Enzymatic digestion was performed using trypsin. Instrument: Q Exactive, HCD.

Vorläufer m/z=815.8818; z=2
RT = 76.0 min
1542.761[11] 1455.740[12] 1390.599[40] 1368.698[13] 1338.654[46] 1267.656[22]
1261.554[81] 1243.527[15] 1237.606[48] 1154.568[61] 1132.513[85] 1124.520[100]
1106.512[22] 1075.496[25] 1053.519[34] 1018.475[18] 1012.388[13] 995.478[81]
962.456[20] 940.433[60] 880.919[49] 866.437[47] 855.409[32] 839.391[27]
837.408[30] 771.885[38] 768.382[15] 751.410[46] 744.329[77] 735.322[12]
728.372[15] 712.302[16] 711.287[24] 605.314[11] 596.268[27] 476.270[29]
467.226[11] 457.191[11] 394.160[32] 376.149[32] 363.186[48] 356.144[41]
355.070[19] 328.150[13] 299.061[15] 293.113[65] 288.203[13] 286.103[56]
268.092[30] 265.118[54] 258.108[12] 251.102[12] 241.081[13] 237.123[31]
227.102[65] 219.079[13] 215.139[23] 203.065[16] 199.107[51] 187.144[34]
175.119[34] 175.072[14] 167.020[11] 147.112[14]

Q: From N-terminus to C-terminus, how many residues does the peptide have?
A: The peptide is 13 residues long.

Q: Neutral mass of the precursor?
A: Applying (m/z − 1.00728) × 2 yields 1629.749 Da.

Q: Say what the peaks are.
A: y1 +R at 175.119 | y2 +L at 288.203 | y6 at 751.410 | y7 +D at 866.437 | y8 +E at 995.478 | y9 +E at 1124.520 | y10 +L at 1237.606 | y11 +T at 1338.654 | b2 +YE at 293.113 | b3 +T at 394.160 | y9-18 at 1106.512 | b3-18 at 376.149 | a2 at 265.118

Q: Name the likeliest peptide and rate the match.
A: YETLEEDSNYVLR
Probability correct: 99%
Close rivals: nothing close

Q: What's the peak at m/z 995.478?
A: m/z 995.478 is identified as y8, representing the last 8 residues (EDSNYVLR), charge 1+.